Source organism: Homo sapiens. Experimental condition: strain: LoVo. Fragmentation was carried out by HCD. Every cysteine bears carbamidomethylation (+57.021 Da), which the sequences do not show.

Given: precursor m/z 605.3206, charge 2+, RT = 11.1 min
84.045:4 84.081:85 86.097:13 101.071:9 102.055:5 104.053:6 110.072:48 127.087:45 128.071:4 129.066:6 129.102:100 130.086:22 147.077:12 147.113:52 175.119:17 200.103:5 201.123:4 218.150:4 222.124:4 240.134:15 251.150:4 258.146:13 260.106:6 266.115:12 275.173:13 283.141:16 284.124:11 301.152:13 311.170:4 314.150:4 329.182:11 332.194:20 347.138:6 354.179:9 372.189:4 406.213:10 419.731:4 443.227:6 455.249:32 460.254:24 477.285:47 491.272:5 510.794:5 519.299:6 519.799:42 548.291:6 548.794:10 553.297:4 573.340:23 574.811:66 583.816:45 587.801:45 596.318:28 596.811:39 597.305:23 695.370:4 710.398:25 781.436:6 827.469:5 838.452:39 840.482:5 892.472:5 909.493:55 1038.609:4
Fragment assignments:
immonium E-H2O 84.05
immonium K-NH3 84.08
immonium L/I 86.10
immonium Q 101.07
immonium E 102.06
immonium H 110.07
int AG 129.07
y1-H2O 129.10
y1-NH3 130.09
y1 147.11
int AGA 200.10
y2-NH3 201.12
y2 218.15
int HL 251.15
y3-NH3 258.15
y3 275.17
b2-H2O 283.14
b2-NH3 284.12
b2 301.15
int QGGA 314.15
y4 332.19
b3-H2O 354.18
b3 372.19
y9++ 419.73
y5-NH3 443.23
y10++ 455.25
y5 460.25
y11++ 519.30
y6 573.34
parent-H2O++ 596.32
parent-NH3++ 596.81
y7 710.40
y8 781.44
y9 838.45
y10-NH3 892.47
y10 909.49
Putative peptide: (carb)-EKAGAHLQGGAK
P(correct): 99%
Mass error: +0.4 ppm | Intensity explained: 62% | Backbone bonds with an ion: 11 of 11